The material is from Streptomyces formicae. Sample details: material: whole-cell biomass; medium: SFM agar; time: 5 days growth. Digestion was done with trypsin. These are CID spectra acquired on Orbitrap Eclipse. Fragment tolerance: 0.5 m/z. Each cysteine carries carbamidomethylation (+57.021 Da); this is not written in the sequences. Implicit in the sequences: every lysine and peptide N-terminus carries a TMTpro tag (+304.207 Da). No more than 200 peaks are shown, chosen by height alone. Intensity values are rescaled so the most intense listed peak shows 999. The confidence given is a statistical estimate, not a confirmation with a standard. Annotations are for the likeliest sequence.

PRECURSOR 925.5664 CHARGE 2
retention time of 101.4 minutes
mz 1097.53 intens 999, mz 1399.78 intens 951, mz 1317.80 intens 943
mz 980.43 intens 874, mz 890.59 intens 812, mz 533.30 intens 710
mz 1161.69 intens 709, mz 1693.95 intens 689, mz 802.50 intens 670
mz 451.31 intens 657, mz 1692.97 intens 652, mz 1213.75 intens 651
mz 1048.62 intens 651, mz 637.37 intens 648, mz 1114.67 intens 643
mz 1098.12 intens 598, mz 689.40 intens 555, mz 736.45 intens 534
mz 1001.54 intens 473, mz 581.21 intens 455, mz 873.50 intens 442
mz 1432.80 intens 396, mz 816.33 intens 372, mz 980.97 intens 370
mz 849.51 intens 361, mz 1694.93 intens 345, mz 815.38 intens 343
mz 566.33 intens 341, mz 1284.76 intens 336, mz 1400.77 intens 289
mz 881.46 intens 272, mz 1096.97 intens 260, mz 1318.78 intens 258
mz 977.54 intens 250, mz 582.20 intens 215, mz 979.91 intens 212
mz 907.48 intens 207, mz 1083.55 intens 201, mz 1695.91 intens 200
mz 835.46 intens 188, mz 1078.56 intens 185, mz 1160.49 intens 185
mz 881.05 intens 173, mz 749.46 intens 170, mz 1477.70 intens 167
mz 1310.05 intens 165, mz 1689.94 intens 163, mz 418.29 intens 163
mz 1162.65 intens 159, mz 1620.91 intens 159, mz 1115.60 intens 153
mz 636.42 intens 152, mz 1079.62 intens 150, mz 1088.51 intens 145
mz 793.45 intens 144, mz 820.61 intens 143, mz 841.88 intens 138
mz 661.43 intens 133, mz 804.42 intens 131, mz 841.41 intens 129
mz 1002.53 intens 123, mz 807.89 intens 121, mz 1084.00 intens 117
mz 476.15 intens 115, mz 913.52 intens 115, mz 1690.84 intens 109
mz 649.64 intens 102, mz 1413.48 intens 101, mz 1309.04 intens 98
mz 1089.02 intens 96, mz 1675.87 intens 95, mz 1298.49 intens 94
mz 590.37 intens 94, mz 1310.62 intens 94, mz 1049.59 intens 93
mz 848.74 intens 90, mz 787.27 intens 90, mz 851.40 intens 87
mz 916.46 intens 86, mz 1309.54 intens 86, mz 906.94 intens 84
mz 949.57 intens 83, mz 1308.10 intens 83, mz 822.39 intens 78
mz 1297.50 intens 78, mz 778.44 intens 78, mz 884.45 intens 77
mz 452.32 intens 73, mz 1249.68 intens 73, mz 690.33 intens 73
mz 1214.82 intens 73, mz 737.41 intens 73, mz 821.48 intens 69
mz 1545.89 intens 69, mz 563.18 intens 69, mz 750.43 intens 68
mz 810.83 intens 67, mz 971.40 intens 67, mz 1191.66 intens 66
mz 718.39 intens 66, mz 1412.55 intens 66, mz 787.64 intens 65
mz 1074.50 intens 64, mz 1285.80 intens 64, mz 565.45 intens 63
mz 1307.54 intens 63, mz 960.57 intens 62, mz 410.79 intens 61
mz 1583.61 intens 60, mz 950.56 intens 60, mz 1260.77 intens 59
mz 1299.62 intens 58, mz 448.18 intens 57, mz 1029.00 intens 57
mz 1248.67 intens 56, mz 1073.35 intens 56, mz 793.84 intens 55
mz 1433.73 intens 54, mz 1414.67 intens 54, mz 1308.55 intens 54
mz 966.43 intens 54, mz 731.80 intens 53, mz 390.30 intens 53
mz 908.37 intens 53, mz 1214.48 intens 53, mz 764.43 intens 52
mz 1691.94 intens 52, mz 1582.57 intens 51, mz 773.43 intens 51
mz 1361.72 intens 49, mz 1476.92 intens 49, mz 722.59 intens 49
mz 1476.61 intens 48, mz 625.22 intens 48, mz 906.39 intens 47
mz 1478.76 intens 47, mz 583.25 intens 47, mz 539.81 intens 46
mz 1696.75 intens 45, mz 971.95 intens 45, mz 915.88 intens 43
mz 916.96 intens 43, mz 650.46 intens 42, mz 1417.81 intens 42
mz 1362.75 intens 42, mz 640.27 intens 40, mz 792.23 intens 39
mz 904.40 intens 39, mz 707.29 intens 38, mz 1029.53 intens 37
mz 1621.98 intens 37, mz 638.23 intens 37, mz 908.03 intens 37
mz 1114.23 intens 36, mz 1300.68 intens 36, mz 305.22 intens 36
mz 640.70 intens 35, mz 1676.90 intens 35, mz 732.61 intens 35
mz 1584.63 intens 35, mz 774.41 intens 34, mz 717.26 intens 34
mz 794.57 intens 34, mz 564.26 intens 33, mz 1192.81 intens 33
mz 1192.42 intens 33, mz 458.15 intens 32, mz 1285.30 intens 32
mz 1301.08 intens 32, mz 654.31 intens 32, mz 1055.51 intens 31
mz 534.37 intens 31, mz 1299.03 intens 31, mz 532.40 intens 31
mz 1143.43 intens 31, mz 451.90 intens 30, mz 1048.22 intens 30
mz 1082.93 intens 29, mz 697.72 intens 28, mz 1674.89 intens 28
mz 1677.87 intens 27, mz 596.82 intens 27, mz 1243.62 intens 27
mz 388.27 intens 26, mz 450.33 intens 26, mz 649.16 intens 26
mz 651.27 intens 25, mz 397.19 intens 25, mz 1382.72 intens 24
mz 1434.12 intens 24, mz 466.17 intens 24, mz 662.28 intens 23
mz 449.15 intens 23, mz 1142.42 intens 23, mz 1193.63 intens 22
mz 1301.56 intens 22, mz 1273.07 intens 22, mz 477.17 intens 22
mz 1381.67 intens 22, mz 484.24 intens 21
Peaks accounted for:
390.30 a1
418.29 b1
451.31 y1
533.30 b2
534.37 b2 isotope
566.33 y2
581.21 y8^2
590.37 b3
637.37 y3
638.23 y3 isotope
661.43 a4
689.40 b4
690.33 b4 isotope
718.39 y4-H2O
736.45 y4
737.41 y4 isotope
802.50 b5
849.51 y5
873.50 b6
916.46 parent-H2O^2
960.57 y6-NH3
977.54 y6
1001.54 b7
1002.53 b7 isotope
1048.62 y7
1049.59 y7 isotope
1114.67 b8
1115.60 b8 isotope
1161.69 y8
1162.65 y8 isotope
1213.75 b9
1260.77 y9
1284.76 b10
1317.80 y10
1318.78 y10 isotope
1399.78 b11
1400.77 b11 isotope
1432.80 y11
1433.73 y11 isotope
What it could be:
#1 LDGVIAQIVADK: 99%
PTMs: only the fixed ones | Molecular formula: C71[13C]14H146N16[15N]4O24 | Precursor error: +0.7 ppm | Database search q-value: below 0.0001 | Precursor neutral mass: 1849.118 Da | Residues the ladder does not order: none